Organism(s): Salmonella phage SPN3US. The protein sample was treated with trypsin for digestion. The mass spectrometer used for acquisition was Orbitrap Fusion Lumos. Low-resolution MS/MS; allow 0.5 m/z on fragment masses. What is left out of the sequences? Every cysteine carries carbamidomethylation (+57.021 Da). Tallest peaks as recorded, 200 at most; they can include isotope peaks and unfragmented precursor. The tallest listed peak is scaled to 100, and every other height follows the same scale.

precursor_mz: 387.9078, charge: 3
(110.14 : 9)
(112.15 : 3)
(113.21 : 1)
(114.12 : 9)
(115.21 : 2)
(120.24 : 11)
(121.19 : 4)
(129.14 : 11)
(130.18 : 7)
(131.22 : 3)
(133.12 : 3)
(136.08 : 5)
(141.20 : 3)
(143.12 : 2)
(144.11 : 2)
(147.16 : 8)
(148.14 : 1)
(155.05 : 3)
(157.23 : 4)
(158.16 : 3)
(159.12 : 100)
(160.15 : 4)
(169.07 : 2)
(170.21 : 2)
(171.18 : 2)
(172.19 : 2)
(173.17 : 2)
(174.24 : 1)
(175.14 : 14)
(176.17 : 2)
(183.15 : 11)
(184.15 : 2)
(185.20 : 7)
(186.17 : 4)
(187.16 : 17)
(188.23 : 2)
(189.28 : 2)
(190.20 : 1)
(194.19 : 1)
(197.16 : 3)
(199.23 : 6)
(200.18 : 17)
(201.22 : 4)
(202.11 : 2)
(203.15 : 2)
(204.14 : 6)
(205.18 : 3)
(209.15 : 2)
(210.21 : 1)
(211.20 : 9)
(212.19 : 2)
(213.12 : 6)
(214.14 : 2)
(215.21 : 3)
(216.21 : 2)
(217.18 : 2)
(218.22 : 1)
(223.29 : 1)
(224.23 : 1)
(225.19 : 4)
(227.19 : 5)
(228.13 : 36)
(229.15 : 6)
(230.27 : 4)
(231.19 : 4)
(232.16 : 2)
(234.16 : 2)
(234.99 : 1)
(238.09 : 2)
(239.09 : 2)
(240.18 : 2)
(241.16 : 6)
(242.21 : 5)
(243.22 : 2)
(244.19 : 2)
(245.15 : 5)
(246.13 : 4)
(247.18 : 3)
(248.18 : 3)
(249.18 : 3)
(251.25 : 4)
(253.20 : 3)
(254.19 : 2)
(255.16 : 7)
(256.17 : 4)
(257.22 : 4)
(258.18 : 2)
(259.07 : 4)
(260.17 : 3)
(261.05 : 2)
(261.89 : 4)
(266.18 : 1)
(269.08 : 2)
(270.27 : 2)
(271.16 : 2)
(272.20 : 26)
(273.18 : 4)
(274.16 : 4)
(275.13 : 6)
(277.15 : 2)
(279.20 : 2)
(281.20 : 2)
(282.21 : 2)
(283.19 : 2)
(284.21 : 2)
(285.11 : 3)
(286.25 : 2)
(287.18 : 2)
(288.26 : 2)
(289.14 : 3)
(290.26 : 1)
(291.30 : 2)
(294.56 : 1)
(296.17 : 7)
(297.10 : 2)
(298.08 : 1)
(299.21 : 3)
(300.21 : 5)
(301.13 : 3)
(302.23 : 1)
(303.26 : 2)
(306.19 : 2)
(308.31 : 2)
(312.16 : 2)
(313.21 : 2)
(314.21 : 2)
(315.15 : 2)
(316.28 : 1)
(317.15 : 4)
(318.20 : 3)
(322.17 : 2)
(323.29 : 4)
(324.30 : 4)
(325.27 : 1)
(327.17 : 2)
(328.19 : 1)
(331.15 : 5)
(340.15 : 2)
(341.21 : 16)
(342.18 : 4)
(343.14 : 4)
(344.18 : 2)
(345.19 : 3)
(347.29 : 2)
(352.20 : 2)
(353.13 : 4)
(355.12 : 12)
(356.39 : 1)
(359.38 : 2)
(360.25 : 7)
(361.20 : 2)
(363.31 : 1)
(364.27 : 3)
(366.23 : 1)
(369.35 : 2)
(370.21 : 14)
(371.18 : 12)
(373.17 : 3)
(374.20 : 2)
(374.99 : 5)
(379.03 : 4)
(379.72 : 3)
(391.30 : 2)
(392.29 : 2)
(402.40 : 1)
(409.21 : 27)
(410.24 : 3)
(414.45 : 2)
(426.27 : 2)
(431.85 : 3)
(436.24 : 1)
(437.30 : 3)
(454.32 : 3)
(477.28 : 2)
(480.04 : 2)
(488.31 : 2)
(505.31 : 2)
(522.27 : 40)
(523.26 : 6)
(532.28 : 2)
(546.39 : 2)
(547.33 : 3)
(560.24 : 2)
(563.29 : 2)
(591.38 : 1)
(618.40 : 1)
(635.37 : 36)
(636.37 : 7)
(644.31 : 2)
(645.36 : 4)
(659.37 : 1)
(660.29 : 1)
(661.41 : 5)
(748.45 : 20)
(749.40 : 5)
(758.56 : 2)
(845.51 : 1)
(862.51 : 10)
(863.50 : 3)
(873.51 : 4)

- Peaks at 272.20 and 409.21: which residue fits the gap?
  They sit 137.01 apart, and that matches histidine (H) (residue mass 137.06).

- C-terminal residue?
  That is arginine (R).

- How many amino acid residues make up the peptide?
  Residues: 10.

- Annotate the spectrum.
  110.14 [imm H] | 159.12 [a2] | 175.14 [y1] | 187.16 [b2] | 272.20 [y2] | 300.21 [b3] | 409.21 [y3] | 410.24 [y3 iso1] | 522.27 [y4] | 523.26 [y4 iso1] | 635.37 [y5] | 636.37 [y5 iso1] | 748.45 [y6] | 749.40 [y6 iso1] | 862.51 [y7] | 863.50 [y7 iso1]

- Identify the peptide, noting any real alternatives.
  #1 SVLNLLLHPR (99%)